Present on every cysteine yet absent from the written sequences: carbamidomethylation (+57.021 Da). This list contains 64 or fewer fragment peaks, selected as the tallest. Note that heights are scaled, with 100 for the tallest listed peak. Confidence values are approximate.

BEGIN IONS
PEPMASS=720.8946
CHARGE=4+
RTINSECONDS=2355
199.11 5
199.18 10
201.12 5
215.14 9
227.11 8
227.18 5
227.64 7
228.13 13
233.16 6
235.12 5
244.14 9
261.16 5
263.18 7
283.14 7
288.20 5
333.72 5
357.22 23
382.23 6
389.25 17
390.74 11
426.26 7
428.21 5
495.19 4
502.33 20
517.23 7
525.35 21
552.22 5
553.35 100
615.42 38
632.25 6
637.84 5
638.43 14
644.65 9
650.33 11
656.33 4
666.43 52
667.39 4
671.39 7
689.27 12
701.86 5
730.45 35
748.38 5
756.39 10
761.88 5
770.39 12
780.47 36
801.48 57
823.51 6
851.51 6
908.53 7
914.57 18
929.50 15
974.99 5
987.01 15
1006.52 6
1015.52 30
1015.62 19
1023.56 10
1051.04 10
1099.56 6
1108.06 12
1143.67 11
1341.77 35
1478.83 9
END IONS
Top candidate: SRIPVINAGDGGHQHPTQTLADLLTIR, 99%
Modified residues: none | Elemental formula: C124H206N40O39 | Calculated mass: 2879.5366 Da | Precursor error: +4.4 ppm | Bond coverage: 21 of 26 | Taxon: Roseburia intestinalis | Residues the ladder does not order: S1-R2, G11-H13, P16-T17, I26-R27
Matched peaks: 553.35 [b5]; 801.48 [y7]; 666.43 [b6]; 615.42 [y5]; 780.47 [b7]; 1341.77 [y12]; 730.45 [y6]; 1015.52 [y19 2+]; 357.22 [b3]; 525.35 [a5]; 502.33 [y4]; 1015.62 [y9]; 914.57 [y8]; 389.25 [y3]; 987.01 [y18 2+]; 929.50 [y17 2+]; 638.43 [a6]; 228.13 [int IN]; 1108.06 [y21 2+]; 770.39 [b15 2+]; 390.74 [b7 2+]; 1143.67 [y10]; 199.18 [int LL-CO]; 1051.04 [y20 2+]; 1023.56 [b10]; 1478.83 [y13]; 215.14 [int TL]; 244.14 [b2]; 227.11 [b2-NH3]; 908.53 [b9]; 426.26 [b8 2+]; 671.39 [y12 2+]; 227.64 [b4 2+]; 1006.52 [b10-NH3]; 1099.56 [y21-NH3 2+]; 382.23 [b7-NH3 2+]; 851.51 [b8]; 823.51 [a8]; 701.86 [b14 2+]; 227.18 [int LL]; 974.99 [b19-H2O 2+]; 199.11 [int PT]; 288.20 [y2]; 637.84 [b13 2+]; 761.88 [b15-NH3 2+]; 428.21 [int PTQT]; 333.72 [b6 2+]; 235.12 [int HP]; 656.33 [b19 3+]

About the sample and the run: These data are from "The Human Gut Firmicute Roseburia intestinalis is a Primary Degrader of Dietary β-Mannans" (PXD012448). Sample origin: Roseburia intestinalis L1-82. The sample: strain: L1-82; genome: PRJNA30005; medium: YCFA with 0.5% glucose; time: mid-exponential phase. Proteolytic enzyme: trypsin. Run on Q Exactive, fragmented with HCD.